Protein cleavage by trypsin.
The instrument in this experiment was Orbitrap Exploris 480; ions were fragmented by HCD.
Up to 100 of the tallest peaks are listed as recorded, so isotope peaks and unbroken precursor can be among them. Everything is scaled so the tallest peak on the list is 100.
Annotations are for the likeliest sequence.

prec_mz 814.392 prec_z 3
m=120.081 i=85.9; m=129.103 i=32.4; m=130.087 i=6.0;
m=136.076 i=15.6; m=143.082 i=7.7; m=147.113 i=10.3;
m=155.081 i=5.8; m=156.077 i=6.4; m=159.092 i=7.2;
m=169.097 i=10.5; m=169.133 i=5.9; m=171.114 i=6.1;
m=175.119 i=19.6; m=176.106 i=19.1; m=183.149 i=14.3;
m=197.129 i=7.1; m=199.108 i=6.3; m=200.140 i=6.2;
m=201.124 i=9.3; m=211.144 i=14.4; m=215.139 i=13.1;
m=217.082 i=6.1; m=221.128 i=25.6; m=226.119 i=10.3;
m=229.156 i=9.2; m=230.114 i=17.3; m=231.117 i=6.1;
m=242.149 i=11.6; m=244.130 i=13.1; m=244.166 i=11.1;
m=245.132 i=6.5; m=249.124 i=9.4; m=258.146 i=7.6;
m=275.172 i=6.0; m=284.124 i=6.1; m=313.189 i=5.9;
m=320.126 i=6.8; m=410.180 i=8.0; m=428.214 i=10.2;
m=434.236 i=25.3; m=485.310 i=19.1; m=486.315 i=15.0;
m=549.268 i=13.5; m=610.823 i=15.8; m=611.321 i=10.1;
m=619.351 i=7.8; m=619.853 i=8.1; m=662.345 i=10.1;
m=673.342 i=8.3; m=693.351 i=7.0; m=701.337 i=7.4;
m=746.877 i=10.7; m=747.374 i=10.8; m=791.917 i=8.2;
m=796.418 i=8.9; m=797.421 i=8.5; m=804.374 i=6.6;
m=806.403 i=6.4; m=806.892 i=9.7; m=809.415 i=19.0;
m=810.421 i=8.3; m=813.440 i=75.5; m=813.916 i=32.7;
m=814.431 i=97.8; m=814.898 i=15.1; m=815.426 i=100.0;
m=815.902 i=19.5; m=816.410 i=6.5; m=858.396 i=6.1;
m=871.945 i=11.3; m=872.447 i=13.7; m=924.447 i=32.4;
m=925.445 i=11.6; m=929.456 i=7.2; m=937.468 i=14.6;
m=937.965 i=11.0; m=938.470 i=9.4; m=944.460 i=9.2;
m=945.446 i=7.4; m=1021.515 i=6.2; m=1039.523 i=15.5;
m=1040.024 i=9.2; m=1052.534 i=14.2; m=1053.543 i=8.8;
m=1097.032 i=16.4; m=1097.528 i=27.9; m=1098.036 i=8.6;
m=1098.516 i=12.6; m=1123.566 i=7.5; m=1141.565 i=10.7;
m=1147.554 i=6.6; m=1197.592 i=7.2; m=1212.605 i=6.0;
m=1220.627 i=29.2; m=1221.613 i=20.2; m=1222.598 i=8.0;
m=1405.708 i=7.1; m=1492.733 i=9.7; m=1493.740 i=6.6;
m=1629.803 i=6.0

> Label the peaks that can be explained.
  120.081 immonium F
  175.119 y1
  221.128 a2
  249.124 b2
  320.126 internal DGF
  410.180 internal HSGQ
  434.236 y4
  549.268 y5
  610.823 y11²⁺
  611.321 y11²⁺ iso1
  662.345 y6
  746.877 y14²⁺
  747.374 y14²⁺ iso1
  806.403 y15-H2O²⁺
  806.892 y15-NH3²⁺
  809.415 y7
  810.421 y7 iso1
  871.945 y16²⁺
  872.447 y16²⁺ iso1
  924.447 y8
  925.445 y8 iso1
  937.468 y17²⁺
  937.965 y17²⁺ iso1
  938.470 y17²⁺ iso2
  1039.523 y19²⁺
  1040.024 y19²⁺ iso1
  1052.534 y9
  1053.543 y9 iso1
  1097.032 y20²⁺
  1097.528 y20²⁺ iso1
  1098.036 y20²⁺ iso2
  1123.566 y10
  1147.554 y21²⁺
  1220.627 y11
  1405.708 y13
  1492.733 y14
  1493.740 y14 iso1
  1629.803 y15

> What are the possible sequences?
FTDGFMIHSGQPAKDFIDSATR (prob. 99%)

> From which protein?
40S ribosomal protein S3 (RPS3_1, A0ABP0BZB5, Sporothrix eucalyptigena), residues 155 to 176; number of other genes with the same peptide: 1.

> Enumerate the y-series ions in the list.
y1, y4, y5, y6, y7, y8, y9, y10, y11, y13, y14, y15, y16, y17, y19, y20 and y21.

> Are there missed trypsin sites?
The count is 1, after K14.

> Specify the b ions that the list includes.
b2.